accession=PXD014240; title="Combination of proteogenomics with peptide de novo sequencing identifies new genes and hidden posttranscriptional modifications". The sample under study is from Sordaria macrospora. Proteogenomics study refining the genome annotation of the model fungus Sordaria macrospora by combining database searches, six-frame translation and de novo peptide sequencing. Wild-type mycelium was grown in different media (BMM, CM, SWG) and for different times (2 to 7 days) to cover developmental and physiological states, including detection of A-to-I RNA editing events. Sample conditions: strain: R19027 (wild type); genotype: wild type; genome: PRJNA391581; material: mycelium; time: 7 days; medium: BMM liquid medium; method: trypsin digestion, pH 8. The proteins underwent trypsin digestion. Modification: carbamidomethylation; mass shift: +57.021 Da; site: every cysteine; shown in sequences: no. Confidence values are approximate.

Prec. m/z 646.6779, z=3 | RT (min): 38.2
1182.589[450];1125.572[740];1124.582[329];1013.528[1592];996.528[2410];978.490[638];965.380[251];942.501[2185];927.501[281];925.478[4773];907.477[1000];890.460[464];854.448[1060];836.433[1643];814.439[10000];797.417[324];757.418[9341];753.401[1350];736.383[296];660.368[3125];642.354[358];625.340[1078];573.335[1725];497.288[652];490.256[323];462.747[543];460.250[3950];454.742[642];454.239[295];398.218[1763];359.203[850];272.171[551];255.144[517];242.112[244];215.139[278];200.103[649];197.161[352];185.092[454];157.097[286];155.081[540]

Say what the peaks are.
* 272.171 = y2 +PR
* 359.203 = y3 +S
* 460.250 = y4 +T
* 573.335 = y5 +L
* 660.368 = y6 +S
* 757.418 = y7 +P
* 814.439 = y8 +G
* 942.501 = y9 +Q
* 1013.528 = y10 +A
* 398.218 = b3 +LFH
* 497.288 = b4 +V
* 625.340 = b5 +Q
* 753.401 = b6 +Q
* 854.448 = b7 +T
* 925.478 = b8 +A
* 996.528 = b9 +A
* 1124.582 = b10 +Q
* 255.144 = y2-NH3
* 642.354 = y6-H2O
* 797.417 = y8-NH3
* 462.747 = y9-H2O++
* 736.383 = b6-NH3
* 836.433 = b7-H2O
* 907.477 = b8-H2O
* 454.239 = b8-H2O++
* 490.256 = b9-NH3++
* 155.081 = int(GP)
* 157.097 = int(PS-CO)
* 185.092 = int(PS)
* 200.103 = int(AQ)
* 215.139 = int(LT)
* 242.112 = int(GPS)

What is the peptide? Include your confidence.
#1 LFHVQQTAAQGPSLTSPR	99%

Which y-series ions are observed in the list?
y2, y3, y4, y5, y6, y7, y8, y9 and y10.